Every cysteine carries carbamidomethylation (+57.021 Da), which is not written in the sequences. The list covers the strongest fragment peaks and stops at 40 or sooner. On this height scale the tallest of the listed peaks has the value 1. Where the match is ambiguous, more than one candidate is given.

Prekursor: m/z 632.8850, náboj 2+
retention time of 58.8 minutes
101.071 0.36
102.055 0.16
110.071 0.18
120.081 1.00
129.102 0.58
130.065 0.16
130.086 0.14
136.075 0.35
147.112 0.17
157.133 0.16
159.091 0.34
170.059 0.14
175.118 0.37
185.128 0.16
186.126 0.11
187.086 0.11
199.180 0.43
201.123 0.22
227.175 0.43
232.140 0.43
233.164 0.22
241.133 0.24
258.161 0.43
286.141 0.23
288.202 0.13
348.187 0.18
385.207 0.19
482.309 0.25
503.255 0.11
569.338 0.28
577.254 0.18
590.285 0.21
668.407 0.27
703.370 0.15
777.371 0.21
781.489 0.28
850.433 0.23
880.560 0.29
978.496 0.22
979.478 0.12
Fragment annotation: {"y1": 175.118, "b3": 286.141, "y2": 288.202, "b4": 385.207, "y4": 482.309, "y5": 569.338, "y6": 668.407, "y7": 781.489, "y8": 880.560}
Best match: GDIVVLVSPPLR
Posterior probability: 0.99
Chemical formula: C58H101N15O16
Calculated mass: 1263.7551 Da
Bonds covered: 8 of 11
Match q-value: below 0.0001
Protein match: Sm domain-containing protein (PTTT1_LOCUS37239, A0A8J9SBI8)
Stretches of unproven order: G1-I3

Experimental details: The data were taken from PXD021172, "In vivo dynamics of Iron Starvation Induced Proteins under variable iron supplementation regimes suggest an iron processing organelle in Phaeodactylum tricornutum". Sample origin: Phaeodactylum tricornutum. Sample details: material: cells. Cleaved with trypsin. MS used: Q Exactive Plus.